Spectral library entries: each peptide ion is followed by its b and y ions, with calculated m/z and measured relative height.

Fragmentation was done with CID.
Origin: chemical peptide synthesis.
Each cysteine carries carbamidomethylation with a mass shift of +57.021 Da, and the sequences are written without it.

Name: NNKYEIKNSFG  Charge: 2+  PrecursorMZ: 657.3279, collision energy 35
229.093 (1) b2;
357.188 (1) b3;
502.762 (2) b8^2+;
520.251 (4) b4;
543.285 (7) y9^2+;
546.278 (2) b9^2+;
552.278 (8) y5;
600.306 (100) y10^2+;
619.812 (4) b10^2+;
649.294 (30) b5;
665.362 (4) y6;
762.378 (7) b6;
794.404 (6) y7;
890.473 (2) b7;
957.468 (13) y8;
1085.563 (3) y9

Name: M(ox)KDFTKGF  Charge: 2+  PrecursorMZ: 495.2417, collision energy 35
166.086 (18) y1;
223.108 (46) y2;
226.629 (2) y4^2+;
269.620 (1) b4^2+;
276.138 (32) b2;
351.203 (31) y3;
357.676 (3) y6^2+;
384.191 (23) b6^2+;
391.165 (40) b3;
412.702 (53) b7^2+;
421.724 (42) y7^2+;
452.250 (25) y4;
538.233 (14) b4;
599.319 (55) y5;
639.281 (43) b5;
714.346 (100) y6;
767.376 (52) b6;
824.397 (12) b7;
842.441 (18) y7

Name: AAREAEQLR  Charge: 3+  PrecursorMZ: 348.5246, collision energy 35
143.081 (11) b2;
175.119 (17) y1;
208.634 (10) y3^2+;
214.616 (4) b4^2+;
250.135 (16) b5^2+;
273.156 (3) y4^2+;
288.203 (51) y2;
299.183 (7) b3;
308.674 (4) y5^2+;
314.656 (57) b6^2+;
373.196 (1) y6^2+;
378.685 (19) b7^2+;
416.262 (100) y3;
428.225 (16) b4;
435.227 (6) b8^2+;
451.246 (61) y7^2+;
486.765 (52) y8^2+;
499.262 (17) b5;
545.304 (14) y4;
616.341 (1) y5;
628.305 (10) b6

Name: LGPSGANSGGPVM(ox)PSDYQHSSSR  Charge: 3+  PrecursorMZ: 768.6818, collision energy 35
349.183 (5) y3;
355.198 (7) b4;
412.219 (7) b5;
432.702 (10) y7^2+;
436.215 (17) y4;
483.256 (15) b6;
490.215 (7) y8^2+;
533.731 (2) y9^2+;
573.274 (29) y5;
582.257 (100) y10^2+;
597.299 (10) b7;
655.775 (49) y11^2+;
684.331 (15) b8;
701.333 (15) y6;
705.309 (12) y12^2+;
741.353 (46) b9;
753.836 (27) y13^2+;
782.346 (20) y14^2+;
798.374 (12) b10;
810.857 (59) y15^2+;
854.373 (54) y16^2+;
864.396 (17) y7;
911.395 (63) y17^2+;
934.915 (7) b19^2+;
946.913 (20) y18^2+;
975.424 (56) y19^2+;
978.431 (12) b20^2+;
979.423 (12) y8;
994.495 (27) b12;
1018.940 (12) y20^2+;
1065.463 (5) b22^2+;
1066.455 (7) y9;
1067.466 (22) y21^2+;
1095.977 (7) y22^2+;
1141.531 (17) b13;
1163.508 (83) y10;
1310.543 (7) y11

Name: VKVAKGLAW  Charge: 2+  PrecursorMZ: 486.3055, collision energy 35
205.097 (13) y1;
228.171 (24) b2;
276.134 (8) y2;
327.239 (13) b3;
384.261 (5) b8^2+;
389.218 (2) y3;
398.276 (4) b4;
436.771 (31) y8^2+;
446.240 (3) y4;
526.371 (5) b5;
574.335 (6) y5;
645.372 (29) y6;
696.477 (8) b7;
744.440 (100) y7;
767.514 (24) b8